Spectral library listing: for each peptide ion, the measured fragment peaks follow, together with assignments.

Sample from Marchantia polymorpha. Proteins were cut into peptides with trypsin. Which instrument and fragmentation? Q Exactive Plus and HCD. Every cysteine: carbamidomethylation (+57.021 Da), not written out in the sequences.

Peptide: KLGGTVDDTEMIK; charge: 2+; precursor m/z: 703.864
    129.102 100 y1-H2O
    1165.541 46 y11
    504.753 41
    504.252 28
    147.113 27 y1
    561.297 24
    1147.527 23 b11
    1278.622 23 y12
    1016.487 19 b10
    242.186 18 b2
    1093.538 18
    560.795 16
    694.854 14 prec-H2O++
    260.196 13 y2
    175.119 12
    130.086 12 y1-NH3
    621.327 11 y5
    104.053 10 imm. M
    228.134 10 internal LGG
    1164.579 10
    197.165 9
    547.275 9
    503.752 8
    910.453 8
    561.810 8
    1260.615 7 b12
    851.385 7 y7
    582.795 7
    1008.502 6
    224.177 6 b2-H2O
    786.404 6 b8
    391.239 6 y3
    101.108 6 a1
    804.407 6
    736.354 5 y6
    596.288 5
    950.461 5 y8
    313.225 5
    595.280 5
    909.447 5
    1007.497 5
    136.076 4
    560.292 4
    141.102 4
    102.056 4 imm. E
    538.270 4
    231.117 4
    524.250 4
    1108.523 4 y10
    1092.536 4
    671.380 3 b7
    686.367 3
    1163.571 3
    552.786 3
    694.359 3
    183.149 3
    362.143 3
    996.490 3
    998.484 3 b10-H2O
    185.093 3
    659.369 3
    1051.482 3
    1067.918 3
    211.145 3
Conf.: 0.99